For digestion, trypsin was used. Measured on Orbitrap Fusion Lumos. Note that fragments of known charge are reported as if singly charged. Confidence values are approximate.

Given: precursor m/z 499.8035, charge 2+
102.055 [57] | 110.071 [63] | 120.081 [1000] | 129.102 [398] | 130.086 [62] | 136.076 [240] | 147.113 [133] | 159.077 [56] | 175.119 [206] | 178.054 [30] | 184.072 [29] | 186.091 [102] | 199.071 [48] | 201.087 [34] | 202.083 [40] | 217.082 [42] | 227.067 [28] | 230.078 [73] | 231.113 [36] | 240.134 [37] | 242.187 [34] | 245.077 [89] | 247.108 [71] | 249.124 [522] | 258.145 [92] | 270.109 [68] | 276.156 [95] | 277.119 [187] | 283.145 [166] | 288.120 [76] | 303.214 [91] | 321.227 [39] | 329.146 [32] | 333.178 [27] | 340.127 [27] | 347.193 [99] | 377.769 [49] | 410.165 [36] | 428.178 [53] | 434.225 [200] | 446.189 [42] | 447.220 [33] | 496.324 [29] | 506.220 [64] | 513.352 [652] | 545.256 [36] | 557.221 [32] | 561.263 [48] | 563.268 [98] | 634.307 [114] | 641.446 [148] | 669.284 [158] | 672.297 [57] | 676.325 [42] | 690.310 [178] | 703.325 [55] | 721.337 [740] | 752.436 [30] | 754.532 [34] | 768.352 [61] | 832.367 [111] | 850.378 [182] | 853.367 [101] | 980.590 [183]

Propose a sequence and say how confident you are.
EDIKPLKR
Conf.: firm, 98%

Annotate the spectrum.
102.055  a1
175.119  y1
217.082  a2
227.067  b2-H2O
245.077  b2
303.214  y2
321.227  y5^2
377.769  y6^2
496.324  y4-NH3
513.352  y4
641.446  y5
754.532  y6

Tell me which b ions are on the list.
b2.